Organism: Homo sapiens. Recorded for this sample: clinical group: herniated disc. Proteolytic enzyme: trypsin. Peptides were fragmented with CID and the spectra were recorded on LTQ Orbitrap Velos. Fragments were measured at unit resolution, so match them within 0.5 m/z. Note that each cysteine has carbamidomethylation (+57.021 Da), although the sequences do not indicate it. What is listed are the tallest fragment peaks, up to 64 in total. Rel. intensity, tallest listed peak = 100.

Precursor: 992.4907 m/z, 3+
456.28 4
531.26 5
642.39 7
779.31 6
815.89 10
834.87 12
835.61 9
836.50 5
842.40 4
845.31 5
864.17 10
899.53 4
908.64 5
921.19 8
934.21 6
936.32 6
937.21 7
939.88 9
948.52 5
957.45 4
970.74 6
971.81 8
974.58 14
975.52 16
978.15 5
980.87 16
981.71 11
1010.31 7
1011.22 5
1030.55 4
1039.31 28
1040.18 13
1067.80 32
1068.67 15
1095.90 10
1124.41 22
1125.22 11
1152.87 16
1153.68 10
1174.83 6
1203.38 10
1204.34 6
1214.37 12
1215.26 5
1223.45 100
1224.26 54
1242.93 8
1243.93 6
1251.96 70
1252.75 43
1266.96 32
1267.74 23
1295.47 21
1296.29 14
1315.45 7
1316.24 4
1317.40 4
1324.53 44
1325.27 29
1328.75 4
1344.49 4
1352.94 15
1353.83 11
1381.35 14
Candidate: unassigned
Measured neutral mass: 2974.450 Da